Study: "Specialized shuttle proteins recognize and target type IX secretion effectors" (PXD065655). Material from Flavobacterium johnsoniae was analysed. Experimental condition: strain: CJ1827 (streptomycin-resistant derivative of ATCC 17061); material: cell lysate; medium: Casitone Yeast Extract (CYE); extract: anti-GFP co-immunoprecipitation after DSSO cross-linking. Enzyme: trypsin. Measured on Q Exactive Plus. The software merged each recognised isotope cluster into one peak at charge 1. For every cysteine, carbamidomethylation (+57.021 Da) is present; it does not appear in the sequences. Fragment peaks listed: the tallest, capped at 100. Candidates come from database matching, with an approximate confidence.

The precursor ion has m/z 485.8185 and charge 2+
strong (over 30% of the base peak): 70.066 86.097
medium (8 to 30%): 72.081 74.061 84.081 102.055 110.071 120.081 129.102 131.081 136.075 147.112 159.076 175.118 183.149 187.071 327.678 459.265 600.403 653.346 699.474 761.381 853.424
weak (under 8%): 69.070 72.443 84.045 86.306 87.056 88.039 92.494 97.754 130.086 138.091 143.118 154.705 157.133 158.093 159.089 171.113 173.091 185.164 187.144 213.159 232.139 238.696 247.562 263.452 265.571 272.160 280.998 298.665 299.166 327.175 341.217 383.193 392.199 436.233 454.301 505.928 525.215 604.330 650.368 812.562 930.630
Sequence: SAIVLQIVK
Estimated probability: 0.99
Lower-ranked matches: none found
Modified residues: none
Molecular formula: C45H83N11O12
Mass error: +0.2 ppm
Intensity explained: 43%
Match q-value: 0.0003
Order not shown by the fragments: S1-A2, L5-V8
Fragment assignments: 147.112 y1, 600.403 y5, 699.474 y6, 812.562 y7, 159.076 b2, 272.160 b3, 129.102 y1-H2O, 130.086 y1-NH3, 131.081 a2, 341.217 VLQ internal, 454.301 IVLQ internal, 72.081 Imm-V, 84.045 Imm-Q-NH3, 84.081 Imm-K-NH3, 86.097 Imm-L/I